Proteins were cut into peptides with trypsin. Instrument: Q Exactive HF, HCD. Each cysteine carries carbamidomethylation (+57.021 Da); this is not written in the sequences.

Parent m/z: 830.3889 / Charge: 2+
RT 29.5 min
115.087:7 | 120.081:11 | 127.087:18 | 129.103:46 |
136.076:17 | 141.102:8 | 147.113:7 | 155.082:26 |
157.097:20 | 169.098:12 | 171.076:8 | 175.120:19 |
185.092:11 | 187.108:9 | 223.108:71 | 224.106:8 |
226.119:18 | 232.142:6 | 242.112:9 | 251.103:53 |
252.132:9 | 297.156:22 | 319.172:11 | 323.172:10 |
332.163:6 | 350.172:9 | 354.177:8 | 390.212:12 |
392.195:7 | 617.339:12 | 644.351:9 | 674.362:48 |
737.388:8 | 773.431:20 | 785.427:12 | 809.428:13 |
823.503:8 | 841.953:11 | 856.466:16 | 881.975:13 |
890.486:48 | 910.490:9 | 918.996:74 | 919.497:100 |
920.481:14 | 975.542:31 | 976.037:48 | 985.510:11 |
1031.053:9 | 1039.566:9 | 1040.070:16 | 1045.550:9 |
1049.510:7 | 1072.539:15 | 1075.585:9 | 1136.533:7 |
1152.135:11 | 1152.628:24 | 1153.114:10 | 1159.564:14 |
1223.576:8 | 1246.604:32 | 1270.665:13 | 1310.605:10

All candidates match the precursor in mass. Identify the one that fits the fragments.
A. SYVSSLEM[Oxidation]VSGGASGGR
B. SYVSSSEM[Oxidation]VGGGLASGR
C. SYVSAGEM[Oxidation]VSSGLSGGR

Final answer: B, SYVSSSEM[Oxidation]VGGGLASGR.

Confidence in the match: near certain, 99%
Peaks accounted for:
| m/z | ion |
|---|---|
| 136.076 | Y immonium |
| 175.120 | y1 |
| 223.108 | a2 |
| 232.142 | y2 |
| 251.103 | b2 |
| 319.172 | y3 |
| 332.163 | b3-H2O |
| 350.172 | b3 |
| 390.212 | y4 |
| 617.339 | y7 |
| 674.362 | y8 |
| 773.431 | y9 |
| 856.466 | y10-CH4SO |
| 985.510 | y11-CH4SO |
| 1049.510 | y11 |
| 1072.539 | y12-CH4SO |
| 1136.533 | y12 |
| 1223.576 | y13 |
| 1246.604 | y14-CH4SO |
| 1310.605 | y14 |